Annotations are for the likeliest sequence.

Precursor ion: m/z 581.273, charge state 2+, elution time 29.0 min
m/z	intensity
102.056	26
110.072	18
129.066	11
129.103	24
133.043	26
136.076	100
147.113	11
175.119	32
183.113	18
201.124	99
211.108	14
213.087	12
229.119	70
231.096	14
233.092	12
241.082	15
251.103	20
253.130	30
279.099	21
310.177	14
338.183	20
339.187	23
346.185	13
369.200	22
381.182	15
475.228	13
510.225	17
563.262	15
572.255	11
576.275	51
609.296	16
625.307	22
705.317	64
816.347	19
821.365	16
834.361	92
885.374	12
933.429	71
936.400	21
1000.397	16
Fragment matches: 175.119: y1 +R | 346.185: y3 +NG | 475.228: y4 +E | 576.275: y5 +T | 705.317: y6 +E | 834.361: y7 +E | 933.429: y8 +V | 229.119: b2 +EV | 211.108: b2-H2O | 310.177: b3-H2O | 102.056: a1 | 201.124: a2 | 213.087: internal ET-H2O | 231.096: internal ET
Call: EVVEETENGR
Assignment confidence: almost certain, 99%
Modified residues: none; Calculated mass: 1160.5309 Da; Protein: Prothymosin alpha (PTMA, A0A1D5PPP9); Residues: 22-31; Species: Gallus gallus; Measured neutral mass: 1160.531 Da; Residues whose order the peaks leave open: E1-V2, N8-G9
Likely interfering peptide: YDEM[Oxidation]VESM[Oxidation]K, charge 2, m/z 582.23; its peaks: 147.113: y1 | 279.099: b2 | 381.182: y3 | 510.225: y4 | 609.296: y5 | 885.374: y7 | 1000.397: y8

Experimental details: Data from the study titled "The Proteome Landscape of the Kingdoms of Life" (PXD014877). Sample details: organism: Gallus gallus; fraction: high-pH fraction 7. Digest: trypsin. Fragmentation was carried out by HCD, with Q Exactive as the instrument.